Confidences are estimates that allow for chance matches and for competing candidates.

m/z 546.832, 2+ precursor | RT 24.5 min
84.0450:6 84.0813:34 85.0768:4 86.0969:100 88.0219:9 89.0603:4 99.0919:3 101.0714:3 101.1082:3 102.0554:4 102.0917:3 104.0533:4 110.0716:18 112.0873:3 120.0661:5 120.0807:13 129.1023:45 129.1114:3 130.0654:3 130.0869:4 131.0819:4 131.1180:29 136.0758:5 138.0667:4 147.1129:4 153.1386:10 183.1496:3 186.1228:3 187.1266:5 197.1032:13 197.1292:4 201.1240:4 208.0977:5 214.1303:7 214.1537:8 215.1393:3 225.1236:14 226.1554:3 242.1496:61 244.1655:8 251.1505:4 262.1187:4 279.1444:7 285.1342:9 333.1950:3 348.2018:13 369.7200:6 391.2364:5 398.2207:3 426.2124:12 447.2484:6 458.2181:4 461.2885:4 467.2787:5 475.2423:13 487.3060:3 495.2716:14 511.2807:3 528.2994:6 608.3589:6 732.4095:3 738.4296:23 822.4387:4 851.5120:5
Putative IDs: {"LQIPIHFPK": 0.99}
Protein match: Glutathione S-transferase kappa 1 (GSTK1, Q9Y2Q3) | Organism: Homo sapiens | Precursor neutral mass: 1091.649 Da
Fragment matches: 84.05 = Q-NH3 immonium; 84.08 = K-NH3 immonium; 86.10 = L/I immonium; 101.07 = Q immonium; 101.11 = K immonium; 110.07 = H immonium; 120.08 = F immonium; 129.10 = y1-H2O; 130.09 = y1-NH3; 147.11 = y1; 214.15 = a2; 225.12 = b2-NH3; 226.16 = y2-H2O; 242.15 = b2; 244.17 = y2; 251.15 = int(IH); 285.13 = int(HF); 348.20 = int(PIH); 369.72 = y6++; 391.24 = y3; 398.22 = int(IHF); 461.29 = int(IPIH); 495.27 = int(PIHF); 528.30 = y4; 738.43 = y6; 851.51 = y7

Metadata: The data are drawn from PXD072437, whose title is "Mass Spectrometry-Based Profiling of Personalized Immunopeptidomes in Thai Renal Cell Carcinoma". Sample: Homo sapiens. Tissue pulverised and lysed; HLA class I complexes immunopurified with W6/32 antibody on Protein G; peptides eluted in 10% acetic acid; offline RP-HPLC into 11 pooled fractions; nano LC-MS/MS on Q Exactive, label-free. Take into account that no protease digestion was applied to these peptides. Acquisition was done on Q Exactive HF.